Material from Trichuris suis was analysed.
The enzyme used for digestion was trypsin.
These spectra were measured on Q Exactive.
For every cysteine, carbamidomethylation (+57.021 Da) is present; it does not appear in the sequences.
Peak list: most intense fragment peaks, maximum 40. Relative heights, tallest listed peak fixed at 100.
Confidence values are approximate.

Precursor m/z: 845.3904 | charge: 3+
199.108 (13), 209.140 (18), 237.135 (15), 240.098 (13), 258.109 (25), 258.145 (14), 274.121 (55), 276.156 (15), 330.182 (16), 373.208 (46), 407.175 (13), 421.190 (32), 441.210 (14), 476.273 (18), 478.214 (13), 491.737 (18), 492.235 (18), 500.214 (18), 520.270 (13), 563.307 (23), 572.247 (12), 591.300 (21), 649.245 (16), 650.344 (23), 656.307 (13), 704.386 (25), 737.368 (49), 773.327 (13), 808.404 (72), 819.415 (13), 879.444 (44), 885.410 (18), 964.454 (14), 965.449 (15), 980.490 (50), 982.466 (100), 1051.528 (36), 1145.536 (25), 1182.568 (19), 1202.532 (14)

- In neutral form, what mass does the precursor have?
  From (m/z − 1.00728) × 3 we get 2533.149 Da.

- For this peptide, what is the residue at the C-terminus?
  K, that is, lysine.

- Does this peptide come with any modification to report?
  Modifications to report: none.

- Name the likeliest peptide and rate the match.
  LCFVALDFEQEMATAASSSSLEK (prob. 90%)

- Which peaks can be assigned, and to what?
  240.098 [internal-EQ-H2O], 258.109 [internal-EQ], 258.145 [y2-H2O], 274.121 [b2], 276.156 [y2], 407.175 [internal-CFV], 421.190 [b3], 476.273 [y4], 478.214 [internal-CFVA], 563.307 [y5], 591.300 [b5], 650.344 [y6], 656.307 [y13 2+], 704.386 [b6], 737.368 [y7], 808.404 [y8], 819.415 [b7], 879.444 [y9], 980.490 [y10], 1051.528 [y11], 1182.568 [y12], 1202.532 [y22-NH3 2+]

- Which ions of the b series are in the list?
  b2, b3, b5, b6 and b7.